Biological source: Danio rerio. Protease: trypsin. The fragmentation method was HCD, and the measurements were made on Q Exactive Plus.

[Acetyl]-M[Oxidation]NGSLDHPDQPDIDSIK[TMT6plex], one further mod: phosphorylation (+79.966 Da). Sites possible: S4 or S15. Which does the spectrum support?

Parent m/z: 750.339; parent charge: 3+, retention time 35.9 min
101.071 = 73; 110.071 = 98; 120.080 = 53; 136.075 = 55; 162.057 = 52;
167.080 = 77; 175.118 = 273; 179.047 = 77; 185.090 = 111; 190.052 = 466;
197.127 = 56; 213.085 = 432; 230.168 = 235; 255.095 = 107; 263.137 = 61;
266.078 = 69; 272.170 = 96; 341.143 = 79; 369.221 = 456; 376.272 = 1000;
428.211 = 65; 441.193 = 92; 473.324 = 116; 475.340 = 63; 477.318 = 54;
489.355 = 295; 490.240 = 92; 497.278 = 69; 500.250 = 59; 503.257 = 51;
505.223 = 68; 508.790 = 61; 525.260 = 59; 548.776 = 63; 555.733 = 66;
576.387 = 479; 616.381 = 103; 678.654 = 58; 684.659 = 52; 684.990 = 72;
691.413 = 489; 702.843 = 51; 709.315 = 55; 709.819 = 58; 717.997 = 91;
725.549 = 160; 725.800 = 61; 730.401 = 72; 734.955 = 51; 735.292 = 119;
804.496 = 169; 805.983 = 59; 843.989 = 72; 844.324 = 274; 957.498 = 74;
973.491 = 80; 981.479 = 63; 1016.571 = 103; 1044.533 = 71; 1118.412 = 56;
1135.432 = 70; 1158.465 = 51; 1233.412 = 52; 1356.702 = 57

It is on S4, making the peptide [Acetyl]-M[Oxidation]NGS[Phospho]LDHPDQPDIDSIK[TMT6plex]. Localization to S4 is in line with y3 at 576.387, y4 at 691.413 and y5 at 804.496; localization to S15 is not.

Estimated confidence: 0.99
Peak annotations: 101.071 (imm Q), 110.071 (imm H), 162.057 (a1), 185.090 (PD-CO internal), 190.052 (b1), 213.085 (PD internal), 230.168 (intact tag), 341.143 (PDQ internal), 376.272 (y1), 441.193 (PDID internal), 489.355 (y2), 508.790 (y7²⁺), 576.387 (y3), 691.413 (y4), 804.496 (y5), 981.479 (y16-H3PO4²⁺), 1016.571 (y7), 1135.432 (b10-H3PO4), 1233.412 (b10), 1356.702 (y10)